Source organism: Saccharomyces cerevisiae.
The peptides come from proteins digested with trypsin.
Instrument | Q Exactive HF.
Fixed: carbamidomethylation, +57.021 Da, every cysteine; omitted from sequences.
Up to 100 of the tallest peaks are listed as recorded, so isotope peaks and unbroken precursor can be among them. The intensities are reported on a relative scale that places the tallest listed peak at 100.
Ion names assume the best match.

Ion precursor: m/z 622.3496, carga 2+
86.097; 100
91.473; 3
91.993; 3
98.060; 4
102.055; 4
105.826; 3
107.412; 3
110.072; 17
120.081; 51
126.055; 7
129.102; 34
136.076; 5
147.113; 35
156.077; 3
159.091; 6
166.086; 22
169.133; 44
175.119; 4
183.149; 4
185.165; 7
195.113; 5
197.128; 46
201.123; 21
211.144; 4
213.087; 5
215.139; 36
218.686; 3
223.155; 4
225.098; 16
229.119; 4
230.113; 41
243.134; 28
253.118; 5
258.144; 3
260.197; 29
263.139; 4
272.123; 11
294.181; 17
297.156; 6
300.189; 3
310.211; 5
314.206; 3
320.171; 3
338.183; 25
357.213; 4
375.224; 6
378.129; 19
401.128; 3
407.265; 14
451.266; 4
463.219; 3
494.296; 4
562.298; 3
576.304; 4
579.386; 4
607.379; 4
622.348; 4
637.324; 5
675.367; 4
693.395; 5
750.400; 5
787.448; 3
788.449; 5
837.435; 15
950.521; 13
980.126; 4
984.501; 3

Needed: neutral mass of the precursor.
It is 1242.685 Da, since (m/z − 1.00728) × 2 gives that value.

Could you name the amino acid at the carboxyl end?
Lysine, K.

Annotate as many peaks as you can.
147.11	y1 +K
260.20	y2 +L
375.22	y3 +D
637.32	y5 +FD
750.40	y6 +L
837.44	y7 +S
950.52	y8 +I
195.11	b2 +PP
294.18	b3 +V
407.27	b4 +I
494.30	b5 +S
607.38	b6 +L
984.50	b9 +FDD
129.10	y1-H2O
357.21	y3-H2O
579.39	a6
622.35	p(2+)
310.21	PVI internal
314.21	ISL internal
378.13	FDD internal
463.22	SLFD internal
86.10	Imm-L/I
120.08	Imm-F

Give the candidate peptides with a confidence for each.
1. PPVISLFDDLK: secure

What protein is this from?
Fimbrin (SAC6, P32599), residues 428 to 438.

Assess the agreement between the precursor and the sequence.
The mass error is -1.1 ppm, as the calculated m/z is 622.3503.

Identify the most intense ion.
Assignment for m/z 86.097: Imm-L/I, i.e. the immonium ion of leucine or isoleucine.

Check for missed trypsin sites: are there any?
Zero missed sites.